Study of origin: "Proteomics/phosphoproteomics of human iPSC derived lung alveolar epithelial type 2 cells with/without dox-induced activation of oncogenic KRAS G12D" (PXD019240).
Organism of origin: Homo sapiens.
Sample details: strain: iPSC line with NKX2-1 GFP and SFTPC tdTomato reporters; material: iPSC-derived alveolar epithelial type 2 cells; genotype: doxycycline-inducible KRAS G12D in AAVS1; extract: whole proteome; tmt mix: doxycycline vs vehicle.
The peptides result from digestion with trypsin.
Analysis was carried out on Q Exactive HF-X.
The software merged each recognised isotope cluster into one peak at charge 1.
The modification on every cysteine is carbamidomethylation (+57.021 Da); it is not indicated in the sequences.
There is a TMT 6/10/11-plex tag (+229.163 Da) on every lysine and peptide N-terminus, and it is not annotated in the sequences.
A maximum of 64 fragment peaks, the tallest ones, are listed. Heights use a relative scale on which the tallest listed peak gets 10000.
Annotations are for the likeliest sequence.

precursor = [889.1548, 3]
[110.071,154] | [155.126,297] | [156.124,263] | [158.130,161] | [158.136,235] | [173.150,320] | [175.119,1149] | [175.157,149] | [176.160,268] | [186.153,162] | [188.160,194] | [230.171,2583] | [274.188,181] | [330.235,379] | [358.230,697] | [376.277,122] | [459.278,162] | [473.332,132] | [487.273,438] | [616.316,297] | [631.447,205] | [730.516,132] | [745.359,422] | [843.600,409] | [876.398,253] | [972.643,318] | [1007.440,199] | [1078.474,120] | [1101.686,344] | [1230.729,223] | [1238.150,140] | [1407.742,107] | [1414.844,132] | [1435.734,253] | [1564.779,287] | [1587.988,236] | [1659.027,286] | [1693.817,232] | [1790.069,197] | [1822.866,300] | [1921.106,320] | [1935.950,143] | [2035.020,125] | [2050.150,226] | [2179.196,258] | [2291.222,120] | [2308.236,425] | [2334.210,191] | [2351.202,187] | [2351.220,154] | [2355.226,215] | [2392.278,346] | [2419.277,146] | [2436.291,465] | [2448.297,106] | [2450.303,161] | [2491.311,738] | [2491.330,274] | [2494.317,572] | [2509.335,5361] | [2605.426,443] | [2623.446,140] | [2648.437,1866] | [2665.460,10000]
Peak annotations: 175.119 (y1 +R) | 274.188 (y2 +V) | 631.447 (y3 +K) | 730.516 (y4 +V) | 843.600 (y5 +L) | 972.643 (y6 +E) | 1101.686 (y7 +E) | 1230.729 (y8 +E) | 1587.988 (y9 +K) | 1659.027 (y10 +A) | 1790.069 (y11 +M) | 1921.106 (y12 +M) | 2050.150 (y13 +E) | 2179.196 (y14 +E) | 2308.236 (y15 +E) | 358.230 (b1 +Q) | 487.273 (b2 +E) | 616.316 (b3 +E) | 745.359 (b4 +E) | 876.398 (b5 +M) | 1007.440 (b6 +M) | 1078.474 (b7 +A) | 1435.734 (b8 +K) | 1564.779 (b9 +E) | 1693.817 (b10 +E) | 1822.866 (b11 +E) | 1935.950 (b12 +L) | 2035.020 (b13 +V) | 2392.278 (b14 +K) | 2491.330 (b15 +V) | 2291.222 (y15-NH3) | 330.235 (a1) | 459.278 (a2) | 1407.742 (a8) | 2665.460 (parent) | 230.171 (whole tag)
Likeliest peptide: QEEEMMAKEEELVKVR, probability 99%
Molecular formula: C106[13C]12H200N25[15N]3O36S2 | Calculated monoisotopic mass: 2664.4435 Da | Intensity explained: 63% | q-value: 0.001 | From protein: Myosin-9 (MYH9, P35579) | Protein positions: 843-858 | Taxon: Homo sapiens | Measured neutral mass: 2664.443 Da | Order not fixed by the main ion series: none